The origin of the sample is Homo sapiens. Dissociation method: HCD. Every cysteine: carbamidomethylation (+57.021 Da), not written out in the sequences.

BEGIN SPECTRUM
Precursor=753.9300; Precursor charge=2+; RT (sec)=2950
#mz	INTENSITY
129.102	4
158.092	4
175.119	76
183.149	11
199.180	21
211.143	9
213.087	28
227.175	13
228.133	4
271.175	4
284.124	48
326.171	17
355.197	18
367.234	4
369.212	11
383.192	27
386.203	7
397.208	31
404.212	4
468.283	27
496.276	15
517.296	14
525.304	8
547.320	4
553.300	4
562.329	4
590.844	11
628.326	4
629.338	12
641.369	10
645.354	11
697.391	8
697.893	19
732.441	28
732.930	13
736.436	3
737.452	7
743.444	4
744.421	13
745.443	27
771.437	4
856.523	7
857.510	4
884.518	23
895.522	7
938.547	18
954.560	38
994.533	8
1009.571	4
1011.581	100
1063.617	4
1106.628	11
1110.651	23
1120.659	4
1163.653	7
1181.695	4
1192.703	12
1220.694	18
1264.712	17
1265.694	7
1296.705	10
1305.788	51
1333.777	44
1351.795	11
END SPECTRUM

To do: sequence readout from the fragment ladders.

At charge 2+, a precursor m/z of 753.9300 gives a neutral mass of 1505.845 Da.

y series, C-terminal end first, starting from the mass of water plus a proton (19.018):
y ion 404.212: +385.194 = an open gap
y ion 517.296: +113.084 = L/I
y ion 645.354: +128.058 = Q
y ion 744.421: +99.067 = V
y ion 857.510: +113.089 = L/I
y ion 954.560: +97.050 = P
y ion 1011.581: +57.021 = G
y ion 1110.651: +99.070 = V
y ion 1181.695: +71.044 = A
y ion 1296.705: +115.010 = D
From: last y ion; to: whole peptide (MH+); difference: 210.15 = a gap consistent with L/I + P

b fragments, read from the N-terminus, starting with one proton (1.007):
b2 211.143: +210.136 = a gap consistent with L/I + P
b3 326.171: +115.028 = D
b4 397.208: +71.037 = A
b5 496.276: +99.068 = V
b6 553.300: +57.024 = G

What the steps support is [210.136 Da]DAVGPLVQL[385.194 Da]; they leave the rest open. L stands for leucine or isoleucine, which have the same mass.

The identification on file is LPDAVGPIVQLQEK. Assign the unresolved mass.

LP accounts for the 210.136 gap (calc. 210.137).
QEK accounts for the 385.194 gap (calc. 385.196).
Peptide mass: 1505.845 Da (calculated).

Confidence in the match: confident, 99%
Identified fragments:
mz,ion
129.102,y1-H2O
183.149,a2
211.143,b2
228.133,int. AVG
284.124,int. PDA
326.171,b3
367.234,int. VGPI
369.212,a4
383.192,int. PDAV
386.203,y3-H2O
397.208,b4
404.212,y3
468.283,a5
496.276,b5
517.296,y4
525.304,a6
547.320,y10-NH3²⁺
553.300,b6
628.326,y5-NH3
645.354,y5
697.391,y13²⁺
744.421,y6
857.510,y7
954.560,y8
1011.581,y9
1110.651,y10
1181.695,y11
1296.705,y12